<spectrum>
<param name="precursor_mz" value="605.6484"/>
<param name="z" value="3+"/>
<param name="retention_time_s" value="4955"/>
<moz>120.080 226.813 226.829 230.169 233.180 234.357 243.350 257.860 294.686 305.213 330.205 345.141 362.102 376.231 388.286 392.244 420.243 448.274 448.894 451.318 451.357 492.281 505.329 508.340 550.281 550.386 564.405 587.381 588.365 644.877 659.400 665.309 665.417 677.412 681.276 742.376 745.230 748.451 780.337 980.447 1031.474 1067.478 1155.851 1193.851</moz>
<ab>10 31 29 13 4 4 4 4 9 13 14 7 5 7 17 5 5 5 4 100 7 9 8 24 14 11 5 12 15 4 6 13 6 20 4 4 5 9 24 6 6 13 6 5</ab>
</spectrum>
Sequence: (+304.21)-SLTAASSLDDMLMR (0.99)
Precursor mass error: -0.3 ppm | Explained intensity: 29% | Backbone bonds with an ion: 8 of 13 | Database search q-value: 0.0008 | Order taken from the database: T3-A4, S7-L8, M11-R14
Marked peaks: whole tag 305.213; DDM internal 362.102; b1+ 392.244; b2+ 505.329; y4+ 550.281; b3-H2O+ 588.365; b4-H2O+ 659.400; y5+ 665.309; b4+ 677.412; b5+ 748.451; y6+ 780.337; y8+ 980.447; y9+ 1067.478

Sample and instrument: The peptides result from digestion with trypsin. MS used: Orbitrap Fusion Lumos.